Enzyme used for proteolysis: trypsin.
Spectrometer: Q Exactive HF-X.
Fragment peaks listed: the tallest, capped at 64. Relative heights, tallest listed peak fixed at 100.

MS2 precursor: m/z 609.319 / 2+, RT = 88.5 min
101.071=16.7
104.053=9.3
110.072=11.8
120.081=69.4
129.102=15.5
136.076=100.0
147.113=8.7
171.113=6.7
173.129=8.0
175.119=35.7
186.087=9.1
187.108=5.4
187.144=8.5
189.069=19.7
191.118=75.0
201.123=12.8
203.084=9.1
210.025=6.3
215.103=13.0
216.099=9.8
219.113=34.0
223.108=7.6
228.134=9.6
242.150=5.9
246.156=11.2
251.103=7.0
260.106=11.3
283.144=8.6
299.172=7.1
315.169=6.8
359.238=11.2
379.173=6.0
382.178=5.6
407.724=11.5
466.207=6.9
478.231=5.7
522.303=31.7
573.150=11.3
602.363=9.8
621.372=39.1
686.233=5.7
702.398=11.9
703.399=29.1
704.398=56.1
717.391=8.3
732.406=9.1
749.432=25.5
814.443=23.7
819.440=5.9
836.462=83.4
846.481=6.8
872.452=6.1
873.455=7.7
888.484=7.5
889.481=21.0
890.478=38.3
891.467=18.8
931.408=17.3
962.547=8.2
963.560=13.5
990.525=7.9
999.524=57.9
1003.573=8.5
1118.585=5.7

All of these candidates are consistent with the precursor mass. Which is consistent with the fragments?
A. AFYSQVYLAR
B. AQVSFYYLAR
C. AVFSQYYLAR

A: AFYSQVYLAR. Matched b and y ions by option: 10 for A, 5 for B and 5 for C.

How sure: almost certain
Ions assigned: {"imm(Q)": 101.071, "imm(F)": 120.081, "imm(Y)": 136.076, "y1+": 175.119, "a2+": 191.118, "int. SQ": 216.099, "b2+": 219.113, "int. YS-CO": 223.108, "int. QV": 228.134, "y2+": 246.156, "int. YS": 251.103, "int. SQV": 315.169, "y3+": 359.238, "b3+": 382.178, "int. YSQV": 478.231, "y4+": 522.303, "y5+": 621.372, "y6-NH3+": 732.406, "y6+": 749.432, "y7-NH3+": 819.440, "y7+": 836.462, "y8+": 999.524}